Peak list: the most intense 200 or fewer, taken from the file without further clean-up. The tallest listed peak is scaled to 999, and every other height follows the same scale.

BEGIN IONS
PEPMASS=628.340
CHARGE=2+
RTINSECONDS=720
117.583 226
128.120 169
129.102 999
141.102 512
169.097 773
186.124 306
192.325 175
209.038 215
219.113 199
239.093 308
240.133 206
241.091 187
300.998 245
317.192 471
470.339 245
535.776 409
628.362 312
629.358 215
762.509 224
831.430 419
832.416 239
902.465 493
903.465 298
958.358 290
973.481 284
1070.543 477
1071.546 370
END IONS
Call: GKPAATQAVDAAR - strong
Chemical formula: C52H90N18O18
Monoisotopic mass: 1254.6680 Da
Share of listed intensity explained: 46%
Protein: Uncharacterized protein (NITMOv2_4591, A0A0K2GJ39)
Residues: 38-50
Protein's organism: Nitrospira moscoviensis
Precursor neutral mass: 1254.665 Da
Residues the ladder does not order: G1-K2, P3-A4, T6-D10, A11-R13
Ions assigned:
- 169.097: b2-NH3
- 902.465: y9
- 1070.543: y11
- 317.192: y3
- 831.430: y8
- 535.776: y11++
- 1071.546: y11 iso1
- 186.124: b2
- 903.465: y9 iso1
- 240.133: internal-PAA

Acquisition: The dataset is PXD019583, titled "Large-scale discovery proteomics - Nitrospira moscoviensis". Source species: Nitrospira moscoviensis. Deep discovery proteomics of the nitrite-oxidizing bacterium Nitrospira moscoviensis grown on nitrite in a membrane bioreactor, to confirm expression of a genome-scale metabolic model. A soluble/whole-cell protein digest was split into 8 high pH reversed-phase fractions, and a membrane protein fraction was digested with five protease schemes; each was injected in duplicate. Sample conditions: run type: fraction series; strain: M-1; genome: NZ_CP011801.1; material: cells; medium: NOB mineral salts medium with nitrite; setting: membrane bioreactor, steady state; extract: soluble protein fraction, high pH reversed-phase fractionated; fraction: high pH fraction 2. Proteolysis: trypsin. Note that the instrument was Q Exactive.